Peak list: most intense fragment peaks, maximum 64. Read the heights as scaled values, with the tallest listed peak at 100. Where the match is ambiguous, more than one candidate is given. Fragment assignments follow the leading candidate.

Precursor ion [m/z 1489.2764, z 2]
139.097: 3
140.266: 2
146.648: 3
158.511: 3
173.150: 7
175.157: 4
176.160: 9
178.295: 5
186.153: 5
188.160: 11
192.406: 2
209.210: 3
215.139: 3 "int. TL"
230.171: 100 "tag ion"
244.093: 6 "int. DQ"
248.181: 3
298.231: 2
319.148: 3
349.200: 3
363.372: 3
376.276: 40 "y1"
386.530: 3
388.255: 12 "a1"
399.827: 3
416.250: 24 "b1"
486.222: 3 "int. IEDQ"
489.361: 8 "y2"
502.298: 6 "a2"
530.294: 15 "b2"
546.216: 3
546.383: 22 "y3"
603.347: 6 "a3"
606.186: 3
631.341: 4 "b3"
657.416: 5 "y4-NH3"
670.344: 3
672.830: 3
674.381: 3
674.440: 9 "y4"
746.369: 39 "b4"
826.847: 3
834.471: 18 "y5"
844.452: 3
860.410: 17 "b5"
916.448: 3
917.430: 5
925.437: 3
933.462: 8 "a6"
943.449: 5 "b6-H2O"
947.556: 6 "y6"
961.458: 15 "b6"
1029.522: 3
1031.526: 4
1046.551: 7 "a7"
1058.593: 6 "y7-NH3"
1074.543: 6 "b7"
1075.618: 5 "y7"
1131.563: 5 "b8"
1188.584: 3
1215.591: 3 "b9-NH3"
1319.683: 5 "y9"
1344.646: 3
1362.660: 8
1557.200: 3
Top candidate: [TMT6plex]-WNTDNTLGTEIAIEDQIC[Carbamidomethyl]QGLK[TMT6plex]
Reliability: 99%
Other possibilities: none found
Molecular formula: C123[13C]8H211N31[15N]2O43S; Calculated monoisotopic mass: 2976.5268 Da; Mass error: +3.8 ppm; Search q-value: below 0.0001; Precursor neutral mass: 2976.538 Da

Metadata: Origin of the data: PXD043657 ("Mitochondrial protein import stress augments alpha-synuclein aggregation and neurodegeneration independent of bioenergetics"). Sample from Mus musculus. The sample: material: spinal cord, Triton X-100 insoluble fraction; extract: 0.5% Triton X-100 insoluble fraction. Digestion was done with trypsin. MS used: Orbitrap Fusion Lumos.